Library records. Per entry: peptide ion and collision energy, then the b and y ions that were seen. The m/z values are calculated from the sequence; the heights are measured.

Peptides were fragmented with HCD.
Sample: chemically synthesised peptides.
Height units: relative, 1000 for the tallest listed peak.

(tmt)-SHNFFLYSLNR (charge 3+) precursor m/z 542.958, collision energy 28
175.119[40] y(1)
227.634[30] b(2)²⁺
284.656[750] b(3)²⁺
289.162[30] y(2)
317.202[10] b(1)
326.674[40] y(5)²⁺
358.190[1000] b(4)²⁺
383.216[10] y(6)²⁺
402.246[60] y(3)
431.724[550] b(5)²⁺
454.261[160] b(2)
488.266[180] b(6)²⁺
489.278[310] y(4)
568.304[120] b(3)
569.798[10] b(7)²⁺
652.341[690] y(5)
715.372[100] b(4)
765.425[460] y(6)
862.441[60] b(5)
912.494[330] y(7)
975.525[30] b(6)
1059.562[40] y(8)

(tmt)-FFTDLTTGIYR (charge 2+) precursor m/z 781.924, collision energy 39
175.119[570] y(1)
338.182[110] y(2)
377.239[580] b(1)
451.266[30] y(3)
508.288[140] y(4)
524.307[220] b(2)
609.336[80] y(5)
625.355[110] b(3)
710.383[90] y(6)
740.382[1000] b(4)
823.467[850] y(7)
853.466[260] b(5)
938.494[130] y(8)
954.513[150] b(6)
1039.542[200] y(9)
1055.561[60] b(7)
1112.583[270] b(8)
1186.610[340] y(10)
1225.667[90] b(9)
1388.730[100] b(10)

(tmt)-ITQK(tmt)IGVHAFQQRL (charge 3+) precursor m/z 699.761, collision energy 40
288.203[80] y(2)
343.254[724] b(1)
416.262[92] y(3)
444.302[230] b(2)
465.313[529] b(4)²⁺
521.855[230] b(5)²⁺
550.366[1000] b(6)²⁺
572.361[218] b(3)
599.900[828] b(7)²⁺
668.429[460] b(8)²⁺
691.389[287] y(5)
703.948[126] b(9)²⁺
762.426[471] y(6)
777.482[92] b(10)²⁺
827.491[115] y(12)²⁺
878.015[414] y(13)²⁺
899.485[529] y(7)
905.541[195] b(12)²⁺
998.553[92] y(8)
1055.574[598] y(9)
1099.724[103] b(6)
1168.659[287] y(10)

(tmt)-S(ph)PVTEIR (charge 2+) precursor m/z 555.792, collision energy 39
175.119[640] y(1)
288.203[1000] y(2)
397.169[350] b(1)
417.246[50] y(3)
518.293[90] y(4)
593.290[60] b(3)
617.362[70] y(5)
714.414[560] y(6)
823.380[40] b(5)
936.464[20] b(6)

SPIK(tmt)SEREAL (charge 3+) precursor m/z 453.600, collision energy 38
132.102[60] y(1)
185.092[150] b(2)
203.139[20] y(2)
328.221[50] b(4)²⁺
488.283[80] y(4)
514.309[40] b(7)²⁺
531.311[1000] y(7)²⁺
578.830[60] b(8)²⁺
587.853[660] y(8)²⁺
614.348[30] b(9)²⁺
617.325[40] y(5)
636.380[130] y(9)²⁺
704.357[390] y(6)

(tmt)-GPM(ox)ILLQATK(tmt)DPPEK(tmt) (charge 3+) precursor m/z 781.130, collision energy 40
287.192[90] b(1)
350.216[20] y(4)²⁺
376.276[150] y(1)
384.244[10] b(2)
505.318[40] y(2)
531.280[30] b(3)
586.358[20] y(6)²⁺
602.371[210] y(3)
636.882[20] y(7)²⁺
644.364[40] b(4)
672.400[20] y(8)²⁺
699.424[1000] y(4)
736.430[30] y(9)²⁺
757.448[30] b(5)
792.972[20] y(10)²⁺
814.451[30] y(5)
821.984[40] b(11)²⁺
849.514[20] y(11)²⁺
870.532[20] b(6)
998.591[10] b(7)

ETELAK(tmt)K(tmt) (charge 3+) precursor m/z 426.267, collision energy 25
231.098[40] b(2)
360.140[40] b(3)
367.270[570] y(2)²⁺
376.276[350] y(1)
402.789[1000] y(3)²⁺
459.331[510] y(4)²⁺
523.852[400] y(5)²⁺
574.376[30] y(6)²⁺

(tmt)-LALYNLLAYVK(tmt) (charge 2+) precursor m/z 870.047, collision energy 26
343.254[660] b(1)
376.276[1000] y(1)
414.291[590] b(2)
475.344[610] y(2)
527.375[810] b(3)
606.863[50] y(8)²⁺
638.407[680] y(3)
690.439[510] b(4)
709.445[860] y(4)
804.482[420] b(5)
822.529[720] y(5)
917.566[680] b(6)
935.613[290] y(6)
1030.650[740] b(7)
1049.656[580] y(7)
1101.687[740] b(8)
1212.719[700] y(8)
1264.750[430] b(9)
1325.803[330] y(9)
1363.819[510] b(10)
1396.840[510] y(10)

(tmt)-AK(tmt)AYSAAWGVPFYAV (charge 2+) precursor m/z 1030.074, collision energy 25
352.187[60] y(3)
561.340[30] b(7)²⁺
596.308[740] y(5)
654.379[70] b(8)²⁺
682.890[250] b(9)²⁺
695.376[20] y(6)
729.502[10] b(3)
732.424[1000] b(10)²⁺
752.398[20] y(7)
780.951[40] b(11)²⁺
854.485[260] b(12)²⁺
892.566[10] b(4)
936.016[260] b(13)²⁺
938.477[30] y(8)
971.535[250] b(14)²⁺
979.598[10] b(5)
1050.635[30] b(6)
1121.672[70] b(7)
1307.751[70] b(8)
1364.773[70] b(9)
1463.841[550] b(10)

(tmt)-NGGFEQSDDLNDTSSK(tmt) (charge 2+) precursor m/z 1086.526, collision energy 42
344.213[1000] b(1)
376.276[810] y(1)
401.235[430] b(2)
458.256[850] b(3)
463.308[580] y(2)
550.340[640] y(3)
605.324[560] b(4)
651.387[920] y(4)
734.367[700] b(5)
766.414[220] y(5)
862.426[290] b(6)
880.457[180] y(6)
949.458[70] b(7)
993.541[200] y(7)
1064.485[270] b(8)
1108.568[90] y(8)
1179.512[360] b(9)
1223.595[40] y(9)
1292.596[40] b(10)
1310.627[60] y(10)
1521.666[70] b(12)

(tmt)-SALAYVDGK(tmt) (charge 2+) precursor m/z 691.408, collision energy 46
317.202[730] b(1)
376.276[140] y(1)
388.239[1000] b(2)
433.297[630] y(2)
501.323[820] b(3)
548.324[180] y(3)
572.361[670] b(4)
647.393[100] y(4)
735.424[180] b(5)
810.456[60] y(5)
834.492[30] b(6)
881.493[60] y(6)
949.519[50] b(7)
994.577[10] y(7)

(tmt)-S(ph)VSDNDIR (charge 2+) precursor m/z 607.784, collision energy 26
175.119[80] y(1)
288.203[1000] y(2)
397.169[60] b(1)
496.237[10] b(2)
517.273[110] y(4)
632.300[10] y(5)
698.296[80] b(4)
719.332[20] y(6)
818.400[30] y(7)
927.366[390] b(6)
1040.450[20] b(7)

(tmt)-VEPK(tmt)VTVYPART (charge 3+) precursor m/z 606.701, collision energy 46
120.066[30] y(1)
276.167[100] y(2)
329.239[740] b(1)
347.204[40] y(3)
444.257[350] y(4)
456.800[630] b(4)²⁺
458.281[1000] b(2)
506.334[410] b(5)²⁺
555.334[60] b(3)
556.858[920] b(6)²⁺
606.392[430] b(7)²⁺
607.320[240] y(5)
680.911[210] y(10)²⁺
687.924[190] b(8)²⁺
706.388[380] y(6)
745.432[120] y(11)²⁺
771.968[50] b(10)²⁺
807.436[250] y(7)
906.504[240] y(8)
912.592[60] b(4)
1360.815[40] y(10)
1489.858[50] y(11)